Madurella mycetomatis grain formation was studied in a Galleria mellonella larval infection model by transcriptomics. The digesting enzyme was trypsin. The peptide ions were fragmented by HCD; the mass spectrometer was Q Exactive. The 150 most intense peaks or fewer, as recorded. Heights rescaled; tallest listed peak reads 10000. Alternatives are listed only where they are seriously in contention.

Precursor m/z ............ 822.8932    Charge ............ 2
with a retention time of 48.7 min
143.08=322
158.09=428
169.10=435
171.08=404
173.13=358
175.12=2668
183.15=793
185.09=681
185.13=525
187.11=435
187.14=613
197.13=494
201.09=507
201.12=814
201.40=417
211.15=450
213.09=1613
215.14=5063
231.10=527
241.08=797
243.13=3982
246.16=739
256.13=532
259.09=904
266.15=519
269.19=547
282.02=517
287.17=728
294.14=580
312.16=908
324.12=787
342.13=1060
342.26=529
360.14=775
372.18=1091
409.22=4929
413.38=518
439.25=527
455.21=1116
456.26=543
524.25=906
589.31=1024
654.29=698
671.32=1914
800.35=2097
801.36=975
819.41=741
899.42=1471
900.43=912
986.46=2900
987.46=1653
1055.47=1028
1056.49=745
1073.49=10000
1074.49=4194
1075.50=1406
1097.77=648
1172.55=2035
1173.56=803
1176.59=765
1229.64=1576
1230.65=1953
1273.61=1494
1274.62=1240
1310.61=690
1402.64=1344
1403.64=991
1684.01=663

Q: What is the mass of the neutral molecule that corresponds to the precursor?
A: 1643.772 Da, found by subtracting 1.00728 from the m/z and multiplying the difference by 2.

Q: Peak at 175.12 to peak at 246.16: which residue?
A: Gap: 71.04 | Match: alanine (A) | Residue mass: 71.04

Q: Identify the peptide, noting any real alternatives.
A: LEETVSSVEFDYAR, probability 99%

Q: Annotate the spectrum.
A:
175.12	y1
246.16	y2
409.22	y3
524.25	y4
671.32	y5
800.35	y6
899.42	y7
986.46	y8
1073.49	y9
1172.55	y10
1273.61	y11
1402.64	y12
243.13	b2
372.18	b3
158.09	y1-NH3
654.29	y5-NH3
1055.47	y9-H2O
455.21	b4-H2O
215.14	a2
169.10	internal-VS-H2O
173.13	internal-TV-CO
187.11	internal-VS
201.12	internal-TV
213.09	internal-ET-H2O
231.10	internal-ET
241.08	internal-EE-H2O
259.09	internal-EE
801.36	y6 isotope
900.43	y7 isotope
987.46	y8 isotope
1074.49	y9 isotope
1075.50	y9 2nd isotope
1173.56	y10 isotope
1274.62	y11 isotope
1403.64	y12 isotope

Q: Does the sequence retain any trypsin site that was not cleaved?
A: Count: 0.